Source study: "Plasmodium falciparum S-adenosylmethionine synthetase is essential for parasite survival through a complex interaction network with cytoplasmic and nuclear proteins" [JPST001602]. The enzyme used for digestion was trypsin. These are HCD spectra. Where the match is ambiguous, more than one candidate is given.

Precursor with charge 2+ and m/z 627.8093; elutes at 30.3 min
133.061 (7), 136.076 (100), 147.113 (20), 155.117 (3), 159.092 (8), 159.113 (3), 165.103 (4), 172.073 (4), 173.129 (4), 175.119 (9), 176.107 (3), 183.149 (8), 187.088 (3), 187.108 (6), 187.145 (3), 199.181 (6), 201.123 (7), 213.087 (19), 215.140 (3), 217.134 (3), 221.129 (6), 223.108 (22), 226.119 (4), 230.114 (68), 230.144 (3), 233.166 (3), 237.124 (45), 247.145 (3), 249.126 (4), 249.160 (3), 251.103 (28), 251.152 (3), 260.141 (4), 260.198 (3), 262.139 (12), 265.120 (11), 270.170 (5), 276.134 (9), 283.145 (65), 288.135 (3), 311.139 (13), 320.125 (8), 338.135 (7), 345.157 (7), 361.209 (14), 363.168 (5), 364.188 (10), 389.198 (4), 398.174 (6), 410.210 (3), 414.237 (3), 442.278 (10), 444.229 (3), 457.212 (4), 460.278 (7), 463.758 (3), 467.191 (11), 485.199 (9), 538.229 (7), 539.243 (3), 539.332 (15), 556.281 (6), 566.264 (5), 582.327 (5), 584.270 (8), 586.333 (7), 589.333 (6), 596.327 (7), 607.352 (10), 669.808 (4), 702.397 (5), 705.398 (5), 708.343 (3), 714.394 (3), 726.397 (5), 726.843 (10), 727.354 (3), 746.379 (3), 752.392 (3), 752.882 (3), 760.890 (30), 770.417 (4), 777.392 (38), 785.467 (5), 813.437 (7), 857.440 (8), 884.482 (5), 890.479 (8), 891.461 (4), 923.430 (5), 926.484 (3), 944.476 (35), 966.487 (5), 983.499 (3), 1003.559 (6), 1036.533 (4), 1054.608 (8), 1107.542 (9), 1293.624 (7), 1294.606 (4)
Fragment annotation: 147.113: y1+ +K | 262.139: y2+ +D | 361.209: y3+ +V | 460.278: y4+ +V | 607.352: y5+ +F | 770.417: y6+ +Y | 857.440: y7+ +S | 944.476: y8+ +S | 1107.542: y9+ +Y | 311.139: b2+ +FY | 398.174: b3+ +S | 485.199: b4+ +S | 589.333: y5-H2O+ | 752.392: y6-H2O+ | 467.191: b4-H2O+ | 283.145: a2+ | 457.212: a4+ | 320.125: int YSS-H2O | 338.135: int YSS | 410.210: int YFV | 136.076: immonium Y
Best candidate: FYSSYFVVDK
Estimated confidence: 99%
Runners-up: -
Molecular formula: C62H83N11O17 | Calculated monoisotopic mass: 1253.5968 Da | Error: +5.7 ppm | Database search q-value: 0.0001 | Observed mass: 1253.604 Da | Order taken from the database: none